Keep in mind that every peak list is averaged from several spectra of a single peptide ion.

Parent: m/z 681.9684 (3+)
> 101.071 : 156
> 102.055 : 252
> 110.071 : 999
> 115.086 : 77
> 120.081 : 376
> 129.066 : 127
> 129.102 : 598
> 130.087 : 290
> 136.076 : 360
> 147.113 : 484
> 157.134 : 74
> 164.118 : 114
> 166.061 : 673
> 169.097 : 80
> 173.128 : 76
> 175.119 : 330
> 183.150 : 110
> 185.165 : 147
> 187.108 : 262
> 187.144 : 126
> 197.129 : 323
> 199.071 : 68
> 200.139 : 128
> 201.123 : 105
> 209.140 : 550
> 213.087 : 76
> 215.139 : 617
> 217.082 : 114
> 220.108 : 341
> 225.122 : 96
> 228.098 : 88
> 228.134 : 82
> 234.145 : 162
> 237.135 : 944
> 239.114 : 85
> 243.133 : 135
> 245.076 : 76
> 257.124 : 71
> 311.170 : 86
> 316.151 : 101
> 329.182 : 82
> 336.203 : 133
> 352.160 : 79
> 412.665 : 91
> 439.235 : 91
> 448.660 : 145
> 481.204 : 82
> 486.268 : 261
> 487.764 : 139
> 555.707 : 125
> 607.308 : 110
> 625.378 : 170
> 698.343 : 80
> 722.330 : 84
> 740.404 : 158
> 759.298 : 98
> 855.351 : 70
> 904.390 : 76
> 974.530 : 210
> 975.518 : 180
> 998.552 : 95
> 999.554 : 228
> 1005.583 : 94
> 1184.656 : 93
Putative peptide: VHVDEYDVDVIDSQSASK and a potassium ion in place of a proton (+37.956 Da), position not fixed by the fragments, probability 0.90
Ions assigned:
101.071,immonium Q
102.055,immonium E
110.071,immonium H
129.102,y1-18
130.087,y1-17
136.076,immonium Y
147.113,y1
209.140,a2
234.145,y2
237.135,b2
316.151,IDS internal
336.203,b3
352.160,HVD internal
481.204,HVDE internal
555.707,b9(2+)
607.308,y6
722.330,y7
904.390,y16(2+)

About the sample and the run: Source organism: Escherichia coli. Precursors were fragmented using HCD.